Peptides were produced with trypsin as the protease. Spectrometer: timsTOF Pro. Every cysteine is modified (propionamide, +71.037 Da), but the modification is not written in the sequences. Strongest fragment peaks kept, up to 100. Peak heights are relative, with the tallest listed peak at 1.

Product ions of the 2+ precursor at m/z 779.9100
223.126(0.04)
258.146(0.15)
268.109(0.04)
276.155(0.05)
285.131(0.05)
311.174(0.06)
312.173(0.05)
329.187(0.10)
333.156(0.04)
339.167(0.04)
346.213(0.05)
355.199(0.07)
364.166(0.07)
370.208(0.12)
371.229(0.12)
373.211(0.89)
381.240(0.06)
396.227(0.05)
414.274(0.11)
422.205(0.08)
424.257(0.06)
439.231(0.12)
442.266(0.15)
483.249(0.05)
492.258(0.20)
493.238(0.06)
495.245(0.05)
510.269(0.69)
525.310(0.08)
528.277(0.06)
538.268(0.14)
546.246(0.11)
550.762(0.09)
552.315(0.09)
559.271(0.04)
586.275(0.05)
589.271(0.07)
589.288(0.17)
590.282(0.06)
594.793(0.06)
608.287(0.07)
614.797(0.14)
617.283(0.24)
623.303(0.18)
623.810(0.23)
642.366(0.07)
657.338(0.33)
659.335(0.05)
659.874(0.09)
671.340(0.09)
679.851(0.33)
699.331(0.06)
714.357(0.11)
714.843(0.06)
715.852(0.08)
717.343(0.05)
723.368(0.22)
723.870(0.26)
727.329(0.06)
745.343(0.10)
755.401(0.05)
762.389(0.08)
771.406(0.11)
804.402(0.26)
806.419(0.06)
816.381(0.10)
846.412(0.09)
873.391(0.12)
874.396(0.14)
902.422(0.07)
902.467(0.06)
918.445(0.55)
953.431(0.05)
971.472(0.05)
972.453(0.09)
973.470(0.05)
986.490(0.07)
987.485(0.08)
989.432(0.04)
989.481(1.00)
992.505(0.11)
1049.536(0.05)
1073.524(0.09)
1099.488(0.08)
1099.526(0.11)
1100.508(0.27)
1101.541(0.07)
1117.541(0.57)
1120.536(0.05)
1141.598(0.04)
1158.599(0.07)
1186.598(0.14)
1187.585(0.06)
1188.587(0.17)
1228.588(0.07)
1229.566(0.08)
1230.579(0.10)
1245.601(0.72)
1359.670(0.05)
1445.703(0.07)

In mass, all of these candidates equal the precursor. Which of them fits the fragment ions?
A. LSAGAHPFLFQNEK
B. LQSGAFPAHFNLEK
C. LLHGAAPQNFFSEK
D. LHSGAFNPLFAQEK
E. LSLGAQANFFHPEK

Answer: E (LSLGAQANFFHPEK). The b and y ion matches total 5 for A, 5 for B, 5 for C, 3 for D and 23 for E.

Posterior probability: 99%
Ions assigned: 989.481 = y8 | 373.211 = y3 | 1245.601 = y11 | 510.269 = y4 | 1117.541 = y9 | 918.445 = y7 | 679.851 = y12²⁺ | 657.338 = y5 | 1100.508 = y9-NH3 | 723.870 = y13²⁺ 13C | 804.402 = y6 | 623.810 = y11²⁺ 13C | 723.368 = y13²⁺ | 492.258 = y4-H2O | 623.303 = y11²⁺ | 1188.587 = y10 | 442.266 = b5 | 258.146 = y2-H2O | 614.797 = y11-NH3²⁺ | 1186.598 = b11 | 370.208 = internal-LGAQ | 371.229 = b4 | 1099.526 = y9-H2O | 546.246 = internal-NFFH | 714.357 = y13-H2O²⁺ | 972.453 = y8-NH3 | 550.762 = y9-NH3²⁺ | 671.340 = y12-NH3²⁺ | 552.315 = b6-H2O | 1445.703 = y13 | 355.199 = y3-H2O | 1158.599 = a11 | 1228.588 = y11-NH3 | 902.467 = b9 | 594.793 = y10²⁺ | 424.257 = b5-H2O | 714.843 = y13-NH3²⁺ | 493.238 = y4-NH3 | 276.155 = y2 | 971.472 = y8-H2O | 586.275 = y10-NH3²⁺ | 1049.536 = b10 | 495.245 = y8²⁺ | 755.401 = b8 | 559.271 = y9²⁺ | 333.156 = internal-ANF